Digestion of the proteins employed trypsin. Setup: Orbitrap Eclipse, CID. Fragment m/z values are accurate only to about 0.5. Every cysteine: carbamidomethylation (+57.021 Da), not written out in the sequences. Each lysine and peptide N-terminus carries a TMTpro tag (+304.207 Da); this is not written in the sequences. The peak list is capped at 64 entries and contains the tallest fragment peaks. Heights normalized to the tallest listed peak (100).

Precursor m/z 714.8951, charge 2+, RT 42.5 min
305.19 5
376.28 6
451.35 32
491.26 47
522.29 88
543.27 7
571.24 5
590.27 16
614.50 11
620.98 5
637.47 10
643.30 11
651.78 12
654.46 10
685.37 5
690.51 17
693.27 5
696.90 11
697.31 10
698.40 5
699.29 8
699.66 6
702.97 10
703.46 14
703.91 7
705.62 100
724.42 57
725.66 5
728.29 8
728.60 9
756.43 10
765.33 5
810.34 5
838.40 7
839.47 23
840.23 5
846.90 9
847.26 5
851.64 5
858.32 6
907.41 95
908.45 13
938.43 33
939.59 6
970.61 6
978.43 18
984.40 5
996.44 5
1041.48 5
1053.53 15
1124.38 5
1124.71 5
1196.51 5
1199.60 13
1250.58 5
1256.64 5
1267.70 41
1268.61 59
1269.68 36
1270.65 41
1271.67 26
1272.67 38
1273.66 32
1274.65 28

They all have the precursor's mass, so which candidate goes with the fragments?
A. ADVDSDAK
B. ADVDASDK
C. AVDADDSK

ADVDSDAK, listed as A. The b and y ions that match come to 13 for A, 10 for B and 6 for C.

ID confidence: very strong
Ion assignments:
- 705.62: precursor-H2O++
- 907.41: b6
- 522.29: y2
- 724.42: y4
- 491.26: b2
- 938.43: y6
- 451.35: y1
- 839.47: y5
- 978.43: b7
- 590.27: b3
- 1053.53: y7
- 908.45: b6 iso1
- 637.47: y3
- 939.59: y6 iso1
- 376.28: b1